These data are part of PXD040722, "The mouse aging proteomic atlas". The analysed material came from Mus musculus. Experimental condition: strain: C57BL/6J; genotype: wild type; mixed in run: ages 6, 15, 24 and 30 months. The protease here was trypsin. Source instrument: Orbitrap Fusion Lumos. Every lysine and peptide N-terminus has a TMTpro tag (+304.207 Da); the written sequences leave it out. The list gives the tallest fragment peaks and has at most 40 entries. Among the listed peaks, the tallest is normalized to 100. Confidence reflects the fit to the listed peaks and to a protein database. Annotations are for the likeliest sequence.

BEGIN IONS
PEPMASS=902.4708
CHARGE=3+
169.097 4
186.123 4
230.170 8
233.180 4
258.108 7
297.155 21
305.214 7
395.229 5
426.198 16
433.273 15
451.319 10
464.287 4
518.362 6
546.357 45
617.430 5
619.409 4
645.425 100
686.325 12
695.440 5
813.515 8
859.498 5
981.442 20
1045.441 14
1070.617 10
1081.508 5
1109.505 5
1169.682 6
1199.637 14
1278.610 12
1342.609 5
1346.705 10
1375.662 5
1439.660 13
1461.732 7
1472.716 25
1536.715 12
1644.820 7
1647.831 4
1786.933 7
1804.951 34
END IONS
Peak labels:
y5 686.325
y8 +PM[Oxidation]D 1045.441
y11 +PTV 1342.609
y12 +P 1439.660
y13 +P 1536.715
b2 +GA 433.273
b3 +I 546.357
b4 +V 645.425
b6 +PA 813.515
b8 +QE 1070.617
b9 +V 1169.682
y8-CH4SO 981.442
y11-CH4SO 1278.610
y12-CH4SO 1375.662
y13-CH4SO 1472.716
a3 518.362
a4 617.430
PA internal 169.097
QE internal 258.108
PAQ internal 297.155
PPTV internal 395.229
PAQE internal 426.198
whole tag 305.214
Best match: GAIVPAQEVPPPTVPM[Oxidation]DYSW[Trp->Kynurenin]AR (30%); alternatively GAIVPAQEVPPPTVP[Oxidation]MDYSW[Trp->Kynurenin]AR (5%)
The site of the modification is ambiguous.